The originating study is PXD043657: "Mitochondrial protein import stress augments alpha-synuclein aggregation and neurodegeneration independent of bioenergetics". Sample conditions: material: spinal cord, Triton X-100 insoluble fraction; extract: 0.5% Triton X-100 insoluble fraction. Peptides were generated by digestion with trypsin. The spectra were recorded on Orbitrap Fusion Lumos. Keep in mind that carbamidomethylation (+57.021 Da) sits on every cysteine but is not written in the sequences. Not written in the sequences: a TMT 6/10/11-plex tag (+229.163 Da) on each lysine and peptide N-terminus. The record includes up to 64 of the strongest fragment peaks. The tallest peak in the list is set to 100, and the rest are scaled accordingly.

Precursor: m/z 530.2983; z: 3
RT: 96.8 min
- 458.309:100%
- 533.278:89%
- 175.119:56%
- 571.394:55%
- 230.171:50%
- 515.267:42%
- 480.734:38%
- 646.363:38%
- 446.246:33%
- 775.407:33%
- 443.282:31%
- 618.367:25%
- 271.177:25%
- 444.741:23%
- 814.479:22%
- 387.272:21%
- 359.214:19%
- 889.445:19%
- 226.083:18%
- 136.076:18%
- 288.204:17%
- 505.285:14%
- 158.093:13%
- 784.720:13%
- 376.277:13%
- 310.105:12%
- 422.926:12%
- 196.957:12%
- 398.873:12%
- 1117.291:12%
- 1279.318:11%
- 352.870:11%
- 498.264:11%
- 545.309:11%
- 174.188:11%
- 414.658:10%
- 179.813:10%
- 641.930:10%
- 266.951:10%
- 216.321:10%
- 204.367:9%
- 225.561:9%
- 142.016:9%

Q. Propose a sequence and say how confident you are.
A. ESSIENEIAVLR - very strong

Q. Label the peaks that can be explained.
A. 158.093 is y(1)-NH3, 175.119 is y(1), 230.171 is cleaved tag, 271.177 is y(2)-NH3, 288.204 is y(2), 359.214 is b(1), 387.272 is y(3), 446.246 is b(2), 458.309 is y(4), 505.285 is a(3), 515.267 is b(3)-H2O, 533.278 is b(3), 571.394 is y(5), 618.367 is a(4), 646.363 is b(4), 775.407 is b(5), 814.479 is y(7), 889.445 is b(6)

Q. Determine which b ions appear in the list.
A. b1, b2, b3, b4, b5 and b6.

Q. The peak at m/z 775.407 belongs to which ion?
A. At m/z 775.407: b(5), corresponding to the first 5 residues (ESSIE), charge 1+.